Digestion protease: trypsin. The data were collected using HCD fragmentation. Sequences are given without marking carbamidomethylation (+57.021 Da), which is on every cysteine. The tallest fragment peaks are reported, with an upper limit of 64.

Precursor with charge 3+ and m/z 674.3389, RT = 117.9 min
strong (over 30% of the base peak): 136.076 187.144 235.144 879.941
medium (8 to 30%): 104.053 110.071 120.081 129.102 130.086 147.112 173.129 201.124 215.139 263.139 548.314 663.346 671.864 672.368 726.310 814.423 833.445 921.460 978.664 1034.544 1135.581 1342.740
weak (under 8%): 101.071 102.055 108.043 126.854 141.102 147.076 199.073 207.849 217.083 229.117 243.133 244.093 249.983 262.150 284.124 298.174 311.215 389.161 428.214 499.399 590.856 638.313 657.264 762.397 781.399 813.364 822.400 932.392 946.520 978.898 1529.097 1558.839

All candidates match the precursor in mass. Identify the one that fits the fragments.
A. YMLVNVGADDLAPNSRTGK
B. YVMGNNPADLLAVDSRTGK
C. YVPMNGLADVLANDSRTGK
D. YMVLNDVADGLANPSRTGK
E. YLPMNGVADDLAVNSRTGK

Choice B (YVMGNNPADLLAVDSRTGK). b and y ion matches: 2 for A, 11 for B, 5 for C, 3 for D and 2 for E.

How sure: 0.90
Peak assignments:
m/z 147.11: y1
m/z 548.31: y5
m/z 663.35: y6
m/z 762.40: y7
m/z 833.45: y8
m/z 946.52: y9
m/z 1342.74: y13
m/z 671.86: y13++
m/z 814.42: y16++
m/z 879.94: y17++
m/z 263.14: b2
m/z 129.10: y1-H2O
m/z 130.09: y1-NH3
m/z 235.14: a2
m/z 201.12: internal DL-CO
m/z 229.12: internal DL
m/z 284.12: internal PAD
m/z 104.05: immonium M
m/z 136.08: immonium Y
m/z 672.37: y13++ 13C